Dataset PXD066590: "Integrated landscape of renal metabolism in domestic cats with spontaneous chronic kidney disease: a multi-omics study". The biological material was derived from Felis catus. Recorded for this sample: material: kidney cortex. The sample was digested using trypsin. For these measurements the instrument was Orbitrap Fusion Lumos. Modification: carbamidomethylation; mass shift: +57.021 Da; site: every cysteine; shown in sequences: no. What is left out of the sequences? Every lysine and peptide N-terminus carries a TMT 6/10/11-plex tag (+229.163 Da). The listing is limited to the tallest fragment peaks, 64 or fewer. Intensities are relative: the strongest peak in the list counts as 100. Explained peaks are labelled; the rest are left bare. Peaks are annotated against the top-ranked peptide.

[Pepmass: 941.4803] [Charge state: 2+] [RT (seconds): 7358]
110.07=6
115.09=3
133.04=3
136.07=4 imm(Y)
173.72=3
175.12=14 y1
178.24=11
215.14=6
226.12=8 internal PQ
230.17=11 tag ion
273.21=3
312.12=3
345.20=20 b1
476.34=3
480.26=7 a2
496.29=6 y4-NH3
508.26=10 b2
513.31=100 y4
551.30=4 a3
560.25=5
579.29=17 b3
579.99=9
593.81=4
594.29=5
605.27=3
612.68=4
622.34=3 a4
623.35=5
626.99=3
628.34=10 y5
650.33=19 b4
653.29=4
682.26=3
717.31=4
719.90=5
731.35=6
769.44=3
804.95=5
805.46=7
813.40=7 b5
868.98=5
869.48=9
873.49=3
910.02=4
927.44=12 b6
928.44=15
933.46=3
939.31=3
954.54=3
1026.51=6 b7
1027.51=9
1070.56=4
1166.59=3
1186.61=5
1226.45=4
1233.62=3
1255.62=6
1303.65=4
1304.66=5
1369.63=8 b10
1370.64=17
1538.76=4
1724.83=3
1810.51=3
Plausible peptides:
1) DYAAYNVLDDPQLR 99%
Modifications: only the fixed ones | Monoisotopic mass: 1880.9471 Da | Error: -0.6 ppm | Cleavages seen: 10 of 13 | Precursor neutral mass: 1880.946 Da